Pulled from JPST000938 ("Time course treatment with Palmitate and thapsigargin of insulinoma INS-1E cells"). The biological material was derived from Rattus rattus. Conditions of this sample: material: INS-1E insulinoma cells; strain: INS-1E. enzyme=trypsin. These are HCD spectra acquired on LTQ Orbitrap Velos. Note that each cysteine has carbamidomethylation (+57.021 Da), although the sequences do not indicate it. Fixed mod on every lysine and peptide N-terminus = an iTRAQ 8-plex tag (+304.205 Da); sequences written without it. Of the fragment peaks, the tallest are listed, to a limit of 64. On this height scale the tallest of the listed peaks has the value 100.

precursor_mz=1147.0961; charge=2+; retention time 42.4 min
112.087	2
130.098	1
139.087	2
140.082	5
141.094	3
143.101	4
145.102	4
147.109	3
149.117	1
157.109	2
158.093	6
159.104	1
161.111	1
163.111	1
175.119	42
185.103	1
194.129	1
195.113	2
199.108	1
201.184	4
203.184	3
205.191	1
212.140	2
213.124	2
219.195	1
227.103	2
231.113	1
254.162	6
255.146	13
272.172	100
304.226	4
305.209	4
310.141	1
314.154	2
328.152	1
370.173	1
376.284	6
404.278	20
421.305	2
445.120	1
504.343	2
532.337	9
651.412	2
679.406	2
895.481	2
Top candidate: VQFTDAGNLEPETSLDPR
Match confidence: 0.90
Calculated monoisotopic mass: 2292.1541 Da
Precursor mass error: +10.3 ppm
Intensity explained: 80%
Bonds covered: 6 of 17
Neutral mass: 2292.178 Da
Order not shown by the fragments: T4-D5, A6-D16
Fragment ions:
y2 272.17
y1 175.12
b1 404.28
y2-NH3 255.15
b2 532.34
y1-NH3 158.09
a1 376.28
y2-H2O 254.16
tag ion 305.21
int. EP 227.10
b5 895.48
y1-H2O 157.11
immonium R-NH3 112.09
a2 504.34
a3 651.41
b3 679.41
int. EP-CO 199.11
int. PET 328.15
int. PET-H2O 310.14
y3-NH3 370.17